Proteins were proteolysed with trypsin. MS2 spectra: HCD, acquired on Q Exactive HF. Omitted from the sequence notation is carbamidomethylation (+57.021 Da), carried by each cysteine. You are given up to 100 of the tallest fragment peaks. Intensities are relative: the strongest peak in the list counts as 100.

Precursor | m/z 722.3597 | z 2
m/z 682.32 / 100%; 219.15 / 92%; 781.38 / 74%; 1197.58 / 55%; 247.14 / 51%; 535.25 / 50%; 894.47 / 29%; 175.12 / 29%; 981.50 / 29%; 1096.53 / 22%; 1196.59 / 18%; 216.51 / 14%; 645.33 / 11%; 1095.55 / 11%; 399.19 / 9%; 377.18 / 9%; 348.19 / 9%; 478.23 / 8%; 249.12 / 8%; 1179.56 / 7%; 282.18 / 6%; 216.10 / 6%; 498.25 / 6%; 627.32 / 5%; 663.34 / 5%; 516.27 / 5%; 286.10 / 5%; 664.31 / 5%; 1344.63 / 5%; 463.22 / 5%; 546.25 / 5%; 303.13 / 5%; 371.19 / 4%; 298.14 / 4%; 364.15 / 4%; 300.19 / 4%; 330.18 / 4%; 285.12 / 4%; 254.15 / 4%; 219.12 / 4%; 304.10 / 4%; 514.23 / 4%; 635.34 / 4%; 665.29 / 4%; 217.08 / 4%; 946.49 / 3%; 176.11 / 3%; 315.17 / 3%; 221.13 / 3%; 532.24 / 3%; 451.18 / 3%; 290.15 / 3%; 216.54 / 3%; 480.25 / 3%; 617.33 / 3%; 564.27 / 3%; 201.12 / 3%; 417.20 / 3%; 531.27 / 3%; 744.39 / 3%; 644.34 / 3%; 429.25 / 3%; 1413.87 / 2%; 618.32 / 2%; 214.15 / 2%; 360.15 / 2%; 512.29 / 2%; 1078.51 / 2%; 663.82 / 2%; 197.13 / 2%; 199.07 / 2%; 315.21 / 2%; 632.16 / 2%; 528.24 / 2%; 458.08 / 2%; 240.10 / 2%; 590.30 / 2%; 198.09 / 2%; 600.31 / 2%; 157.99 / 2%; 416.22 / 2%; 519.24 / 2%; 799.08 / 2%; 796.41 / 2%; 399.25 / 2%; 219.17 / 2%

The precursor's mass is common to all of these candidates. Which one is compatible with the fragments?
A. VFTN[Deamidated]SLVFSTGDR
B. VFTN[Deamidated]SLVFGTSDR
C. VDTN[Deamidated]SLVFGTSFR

B.

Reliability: 0.99
Identified fragments:
* 682.32 = y6
* 219.15 = a2
* 781.38 = y7
* 1197.58 = y11
* 247.14 = b2
* 535.25 = y5
* 894.47 = y8
* 175.12 = y1
* 981.50 = y9
* 1096.53 = y10
* 645.33 = b6-H2O
* 377.18 = y3
* 348.19 = b3
* 478.23 = y4
* 249.12 = int. FT
* 1179.56 = y11-H2O
* 282.18 = int. SLV-H2O
* 663.34 = b6
* 664.31 = y6-H2O
* 1344.63 = y12
* 463.22 = b4
* 364.15 = int. FTN[Deamidated]
* 300.19 = int. SLV
* 330.18 = b3-H2O
* 635.34 = a6
* 665.29 = y6-NH3
* 217.08 = int. TN[Deamidated]
* 221.13 = int. FT-CO
* 532.24 = b5-H2O
* 451.18 = int. FTN[Deamidated]S
* 290.15 = y2
* 201.12 = int. SL
* 744.39 = b7-H2O
* 360.15 = y3-NH3
* 1078.51 = y10-H2O
* 663.82 = y12-H2O²⁺
* 199.07 = int. TN[Deamidated]-H2O